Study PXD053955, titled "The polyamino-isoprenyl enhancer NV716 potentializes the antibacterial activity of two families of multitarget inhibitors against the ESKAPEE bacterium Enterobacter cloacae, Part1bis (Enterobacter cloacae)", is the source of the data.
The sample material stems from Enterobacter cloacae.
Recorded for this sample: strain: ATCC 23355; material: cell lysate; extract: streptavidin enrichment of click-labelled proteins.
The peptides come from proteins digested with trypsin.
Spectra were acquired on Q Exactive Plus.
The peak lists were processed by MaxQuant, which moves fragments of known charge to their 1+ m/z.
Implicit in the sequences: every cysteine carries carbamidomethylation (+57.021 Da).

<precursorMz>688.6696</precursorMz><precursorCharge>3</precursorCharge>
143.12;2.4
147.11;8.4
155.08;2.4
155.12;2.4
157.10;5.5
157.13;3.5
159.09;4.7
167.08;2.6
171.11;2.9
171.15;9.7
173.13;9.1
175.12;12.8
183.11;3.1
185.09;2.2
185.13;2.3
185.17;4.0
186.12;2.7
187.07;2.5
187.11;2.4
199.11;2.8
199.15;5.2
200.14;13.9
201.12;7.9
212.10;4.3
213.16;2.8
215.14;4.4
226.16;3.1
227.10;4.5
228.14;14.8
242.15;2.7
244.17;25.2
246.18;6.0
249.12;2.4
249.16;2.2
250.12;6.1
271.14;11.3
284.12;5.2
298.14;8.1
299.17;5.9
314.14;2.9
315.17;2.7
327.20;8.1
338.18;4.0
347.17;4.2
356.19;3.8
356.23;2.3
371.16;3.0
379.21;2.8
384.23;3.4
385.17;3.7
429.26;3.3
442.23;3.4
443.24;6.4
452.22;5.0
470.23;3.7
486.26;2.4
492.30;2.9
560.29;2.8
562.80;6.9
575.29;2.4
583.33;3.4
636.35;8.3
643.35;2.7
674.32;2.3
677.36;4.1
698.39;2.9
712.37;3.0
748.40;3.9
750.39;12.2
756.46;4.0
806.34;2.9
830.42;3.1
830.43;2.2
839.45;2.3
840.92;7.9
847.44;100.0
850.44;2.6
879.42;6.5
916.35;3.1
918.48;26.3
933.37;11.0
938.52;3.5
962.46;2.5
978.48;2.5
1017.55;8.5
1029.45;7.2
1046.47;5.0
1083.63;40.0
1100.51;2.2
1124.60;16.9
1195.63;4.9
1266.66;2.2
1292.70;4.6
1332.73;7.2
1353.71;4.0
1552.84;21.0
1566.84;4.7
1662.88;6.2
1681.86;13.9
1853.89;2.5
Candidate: TVACNSNGELVAPNGSIGFR isolated at M+1 (prob. 98%)
Chemical formula: C86H139N27O30S
Calculated monoisotopic mass: 2061.9902 Da
Bonds covered: 10 of 19
Protein: nitrate reductase (quinone) (HWQ14_14855, A0A7H8UGL1)
Residues: 375-394
Protein's organism: Enterobacter cloacae
Order taken from the database: T1-V2, A3-E9, G15-S16, G18-F19
Interpreted peaks: {"a2": 173.13, "y1": 175.12, "b2-H2O": 183.11, "b2": 201.12, "a3": 244.17, "GSIG internal": 315.17, "y3": 379.21, "y4": 492.30, "y6": 636.35, "y7": 750.39, "y8-NH3": 830.42, "y8": 847.44, "b9-NH3": 916.35, "y9": 918.48, "b9": 933.37, "y10": 1017.55, "b10": 1046.47}